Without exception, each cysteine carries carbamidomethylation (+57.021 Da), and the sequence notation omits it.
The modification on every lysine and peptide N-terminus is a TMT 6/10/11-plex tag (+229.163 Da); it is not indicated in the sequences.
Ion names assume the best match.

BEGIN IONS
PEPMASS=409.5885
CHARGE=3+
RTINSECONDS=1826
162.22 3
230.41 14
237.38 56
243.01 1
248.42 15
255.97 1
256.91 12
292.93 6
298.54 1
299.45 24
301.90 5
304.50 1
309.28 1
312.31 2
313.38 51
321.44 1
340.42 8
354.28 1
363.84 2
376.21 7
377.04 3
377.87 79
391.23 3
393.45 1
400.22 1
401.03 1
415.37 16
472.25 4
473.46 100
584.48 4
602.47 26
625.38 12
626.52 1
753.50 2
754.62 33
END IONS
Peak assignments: 376.21: y1, 473.46: y2, 237.38: y2(2+), 602.47: y3, 301.90: y3(2+), 415.37: b2, 256.91: b3(2+), 625.38: b4, 313.38: b4(2+), 754.62: b5, 377.87: b5(2+), 584.48: y3-18, 626.52: b4 13C
Top hit: GQPLEPK - firm, 99%
Modifications: only the fixed ones; Elemental formula: C50[13C]8H97N11[15N]2O15; Theoretical neutral mass: 1225.7436 Da; Share of listed intensity explained: 81%

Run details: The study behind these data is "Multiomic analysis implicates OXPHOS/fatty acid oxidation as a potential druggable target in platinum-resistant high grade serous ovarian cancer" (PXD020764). Sample: Homo sapiens. Sample conditions: material: cells; health: high grade serous ovarian cancer; extract: acetyl-lysine peptide enrichment (acetylome); multiplexed conditions: cell line pairs (platinum-sensitive and resistant), carboplatin 8 h, 24 h or vehicle, plus bridge channel. The protease used was trypsin. The fragmentation method was CID, and the measurements were made on Orbitrap Fusion. Fragment m/z values are accurate only to about 0.5.